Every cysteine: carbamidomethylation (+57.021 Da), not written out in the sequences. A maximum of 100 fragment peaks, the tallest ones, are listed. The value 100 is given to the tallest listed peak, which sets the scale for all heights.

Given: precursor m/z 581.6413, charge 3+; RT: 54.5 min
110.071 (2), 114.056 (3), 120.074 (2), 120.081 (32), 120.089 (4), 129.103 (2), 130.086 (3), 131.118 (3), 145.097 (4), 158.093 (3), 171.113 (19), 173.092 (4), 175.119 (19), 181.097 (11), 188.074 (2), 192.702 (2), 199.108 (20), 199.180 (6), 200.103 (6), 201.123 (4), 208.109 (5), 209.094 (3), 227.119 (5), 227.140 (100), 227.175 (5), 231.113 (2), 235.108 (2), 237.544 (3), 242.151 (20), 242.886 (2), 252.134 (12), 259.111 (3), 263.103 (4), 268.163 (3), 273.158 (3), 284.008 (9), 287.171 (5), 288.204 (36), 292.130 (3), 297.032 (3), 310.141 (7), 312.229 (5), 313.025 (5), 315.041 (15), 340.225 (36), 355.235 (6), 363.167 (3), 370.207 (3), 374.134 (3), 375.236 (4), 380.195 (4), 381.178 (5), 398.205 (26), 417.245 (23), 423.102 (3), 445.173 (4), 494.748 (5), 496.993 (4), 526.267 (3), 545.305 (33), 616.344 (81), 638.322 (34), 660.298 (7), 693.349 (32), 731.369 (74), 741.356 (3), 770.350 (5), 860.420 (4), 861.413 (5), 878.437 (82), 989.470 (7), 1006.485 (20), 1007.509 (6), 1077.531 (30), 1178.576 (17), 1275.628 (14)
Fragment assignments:
175.12: y1 +R
288.20: y2 +L
417.25: y3 +E
545.31: y4 +Q
273.16: y4²⁺
616.34: y5 +A
731.37: y6 +D
878.44: y7 +F
1006.49: y8 +Q
1077.53: y9 +A
1178.58: y10 +T
1275.63: y11 +P
638.32: y11²⁺
114.06: b1 +(ac)-A
227.14: b2 +L
340.23: b3 +L
158.09: y1-NH3
860.42: y7-H2O
861.41: y7-NH3
989.47: y8-NH3
494.75: y8-H2O²⁺
693.35: y12-H2O²⁺
312.23: a3
145.10: int. TA-CO
171.11: int. PT-CO
173.09: int. TA
181.10: int. PT-H2O
199.11: int. PT
199.18: int. LL-CO
200.10: int. AQ
227.18: int. LL
235.11: int. FD-CO
242.15: int. LQ
263.10: int. FD
355.24: int. LLQ
398.21: int. QPTA
660.30: int. PTAQFD
120.08: F immonium
Matches:
  (ac)-ALLQPTAQFDAQELR, probability 99%
Mods: acetylation on the N-terminus | Explained intensity: 84% | Protein: Annexin A9 (ANXA9, O76027) | Organism: Homo sapiens | Neutral mass: 1741.902 Da | Order not fixed by the main ion series: none

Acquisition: The sample material stems from Homo sapiens. Precursors were fragmented using HCD.